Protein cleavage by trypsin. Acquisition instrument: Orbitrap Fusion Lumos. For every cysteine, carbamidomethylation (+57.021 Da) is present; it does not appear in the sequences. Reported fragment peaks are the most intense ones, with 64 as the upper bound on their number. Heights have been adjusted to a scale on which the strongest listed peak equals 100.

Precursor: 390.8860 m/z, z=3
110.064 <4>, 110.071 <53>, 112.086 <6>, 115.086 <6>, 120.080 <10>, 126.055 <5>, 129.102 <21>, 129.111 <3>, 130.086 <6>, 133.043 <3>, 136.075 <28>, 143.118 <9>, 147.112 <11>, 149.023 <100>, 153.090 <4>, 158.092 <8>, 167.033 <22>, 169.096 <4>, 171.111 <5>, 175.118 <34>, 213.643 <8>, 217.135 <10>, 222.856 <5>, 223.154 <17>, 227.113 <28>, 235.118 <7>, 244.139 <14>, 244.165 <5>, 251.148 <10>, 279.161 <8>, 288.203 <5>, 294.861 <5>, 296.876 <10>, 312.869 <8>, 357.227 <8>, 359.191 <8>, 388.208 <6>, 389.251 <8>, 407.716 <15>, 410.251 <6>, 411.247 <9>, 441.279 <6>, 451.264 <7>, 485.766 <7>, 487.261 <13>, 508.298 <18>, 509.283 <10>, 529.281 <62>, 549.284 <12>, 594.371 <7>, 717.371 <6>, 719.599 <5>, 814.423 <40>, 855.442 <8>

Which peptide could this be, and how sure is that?
* RLSPPACTLR (98%)

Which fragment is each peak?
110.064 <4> ?, 110.071 <53> ?, 112.086 <6> imm(R-NH3), 115.086 <6> ?, 120.080 <10> ?, 126.055 <5> ?, 129.102 <21> ?, 129.111 <3> ?, 130.086 <6> ?, 133.043 <3> imm(C(cam)), 136.075 <28> ?, 143.118 <9> ?, 147.112 <11> ?, 149.023 <100> ?, 153.090 <4> ?, 158.092 <8> y1-NH3, 167.033 <22> ?, 169.096 <4> ?, 171.111 <5> ?, 175.118 <34> y1, 213.643 <8> ?, 217.135 <10> ?, 222.856 <5> ?, 223.154 <17> ?, 227.113 <28> ?, 235.118 <7> ?, 244.139 <14> ?, 244.165 <5> ?, 251.148 <10> ?, 279.161 <8> ?, 288.203 <5> y2, 294.861 <5> ?, 296.876 <10> ?, 312.869 <8> ?, 357.227 <8> b3, 359.191 <8> y6²⁺, 388.208 <6> ?, 389.251 <8> y3, 407.716 <15> y7²⁺, 410.251 <6> ?, 411.247 <9> ?, 441.279 <6> ?, 451.264 <7> ?, 485.766 <7> ?, 487.261 <13> ?, 508.298 <18> ?, 509.283 <10> ?, 529.281 <62> ?, 549.284 <12> y4, 594.371 <7> ?, 717.371 <6> y6, 719.599 <5> ?, 814.423 <40> y7, 855.442 <8> ?

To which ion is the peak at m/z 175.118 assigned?
What appears at m/z 175.118 is y1, namely the last residue (R), charge 1+.

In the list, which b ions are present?
b3.